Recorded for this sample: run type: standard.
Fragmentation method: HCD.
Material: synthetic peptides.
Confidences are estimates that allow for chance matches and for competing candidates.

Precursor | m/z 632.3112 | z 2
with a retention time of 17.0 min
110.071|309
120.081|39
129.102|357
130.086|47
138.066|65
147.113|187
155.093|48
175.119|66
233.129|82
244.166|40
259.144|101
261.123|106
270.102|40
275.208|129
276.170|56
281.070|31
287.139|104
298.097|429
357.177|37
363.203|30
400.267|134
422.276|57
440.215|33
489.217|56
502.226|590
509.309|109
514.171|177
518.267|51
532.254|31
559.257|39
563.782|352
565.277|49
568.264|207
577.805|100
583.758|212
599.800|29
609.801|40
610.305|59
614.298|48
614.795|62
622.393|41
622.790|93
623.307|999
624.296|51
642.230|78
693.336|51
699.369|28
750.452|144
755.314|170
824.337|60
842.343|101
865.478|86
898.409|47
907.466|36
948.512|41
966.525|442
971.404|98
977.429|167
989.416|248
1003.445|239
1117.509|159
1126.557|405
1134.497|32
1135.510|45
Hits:
1) HC(cam)TDQISFKK (confidence 99%)
Chemical formula: C54H86N16O17S; Observed mass: 1262.608 Da; Stretches of unproven order: none
Identified fragments:
110.071|309 [immonium H]
120.081|39 [immonium F]
129.102|357 [y1-H2O]
130.086|47 [y1-NH3]
138.066|65 [unassigned]
147.113|187 [y1]
155.093|48 [unassigned]
175.119|66 [unassigned]
233.129|82 [unassigned]
244.166|40 [unassigned]
259.144|101 [unassigned]
261.123|106 [unassigned]
270.102|40 [a2]
275.208|129 [y2]
276.170|56 [FK internal]
281.070|31 [unassigned]
287.139|104 [unassigned]
298.097|429 [b2]
357.177|37 [DQI internal]
363.203|30 [SFK internal]
400.267|134 [unassigned]
422.276|57 [y3]
440.215|33 [unassigned]
489.217|56 [unassigned]
502.226|590 [unassigned]
509.309|109 [y4]
514.171|177 [b4]
518.267|51 [unassigned]
532.254|31 [unassigned]
559.257|39 [b9++]
563.782|352 [y9++]
565.277|49 [unassigned]
568.264|207 [unassigned]
577.805|100 [unassigned]
583.758|212 [unassigned]
599.800|29 [unassigned]
609.801|40 [unassigned]
610.305|59 [unassigned]
614.298|48 [unassigned]
614.795|62 [unassigned]
622.393|41 [y5]
622.790|93 [unassigned]
623.307|999 [parent-H2O++]
624.296|51 [unassigned]
642.230|78 [b5]
693.336|51 [unassigned]
699.369|28 [unassigned]
750.452|144 [y6]
755.314|170 [b6]
824.337|60 [b7-H2O]
842.343|101 [b7]
865.478|86 [y7]
898.409|47 [unassigned]
907.466|36 [unassigned]
948.512|41 [y8-H2O]
966.525|442 [y8]
971.404|98 [b8-H2O]
977.429|167 [unassigned]
989.416|248 [b8]
1003.445|239 [unassigned]
1117.509|159 [b9]
1126.557|405 [y9]
1134.497|32 [unassigned]
1135.510|45 [unassigned]